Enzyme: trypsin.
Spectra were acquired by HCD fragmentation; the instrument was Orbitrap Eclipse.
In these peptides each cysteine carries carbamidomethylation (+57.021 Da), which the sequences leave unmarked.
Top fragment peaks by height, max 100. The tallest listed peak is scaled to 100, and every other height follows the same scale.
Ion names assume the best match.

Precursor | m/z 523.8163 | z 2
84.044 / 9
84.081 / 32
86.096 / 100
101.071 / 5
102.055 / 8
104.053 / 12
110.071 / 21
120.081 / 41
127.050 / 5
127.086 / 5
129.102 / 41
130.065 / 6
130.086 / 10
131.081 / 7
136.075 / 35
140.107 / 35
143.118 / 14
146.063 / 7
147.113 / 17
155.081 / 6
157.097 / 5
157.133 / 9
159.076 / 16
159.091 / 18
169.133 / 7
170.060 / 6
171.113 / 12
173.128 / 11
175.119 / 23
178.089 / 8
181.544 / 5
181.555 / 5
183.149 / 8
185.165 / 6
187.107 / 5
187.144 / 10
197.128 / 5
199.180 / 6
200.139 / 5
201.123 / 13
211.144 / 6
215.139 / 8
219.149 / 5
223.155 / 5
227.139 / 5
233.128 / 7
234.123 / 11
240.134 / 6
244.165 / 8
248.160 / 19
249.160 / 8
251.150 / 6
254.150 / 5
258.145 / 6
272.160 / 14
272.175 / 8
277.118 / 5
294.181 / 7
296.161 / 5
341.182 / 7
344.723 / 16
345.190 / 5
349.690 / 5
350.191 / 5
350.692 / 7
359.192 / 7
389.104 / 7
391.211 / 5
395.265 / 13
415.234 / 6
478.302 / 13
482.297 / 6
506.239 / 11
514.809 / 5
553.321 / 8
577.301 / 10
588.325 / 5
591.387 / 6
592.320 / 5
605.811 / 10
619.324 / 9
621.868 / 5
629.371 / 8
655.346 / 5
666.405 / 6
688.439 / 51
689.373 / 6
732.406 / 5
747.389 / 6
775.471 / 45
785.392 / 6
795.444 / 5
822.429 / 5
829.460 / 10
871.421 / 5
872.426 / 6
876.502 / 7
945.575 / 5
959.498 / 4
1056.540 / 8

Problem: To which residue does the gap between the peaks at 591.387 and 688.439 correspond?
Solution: With a residue mass of 97.053, proline (P) matches the gap of 97.052.

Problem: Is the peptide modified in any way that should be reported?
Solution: Yes, record propionylation on K7.

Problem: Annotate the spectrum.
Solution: 84.08 (imm. K-NH3), 86.10 (imm. L/I), 120.08 (imm. F), 129.10 (y(1)-H2O), 130.09 (y(1)-NH3), 131.08 (a(2)), 147.11 (y(1)), 159.08 (b(2)), 240.13 (int GLS-H2O), 244.17 (a(3)), 254.15 (b(3)-H2O), 258.15 (int GLS), 272.16 (b(3)), 294.18 (y(2)), 341.18 (b(4)-H2O), 344.72 (y(5)^2+), 359.19 (b(4)), 395.27 (int PLK(+56.03)), 478.30 (y(3)), 482.30 (int SPLK(+56.03)), 514.81 (parent-H2O^2+), 591.39 (y(4)), 688.44 (y(5)), 775.47 (y(6)), 945.58 (y(8))

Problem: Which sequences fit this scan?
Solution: TGLSPLK(+56.03)FK
Chance of being right: 0.90

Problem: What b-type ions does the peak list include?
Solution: b2, b3 and b4.

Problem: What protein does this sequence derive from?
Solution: CDGSH iron-sulfur domain-containing protein 3, mitochondrial (CISD3, P0C7P0, Homo sapiens), residues 80 to 88.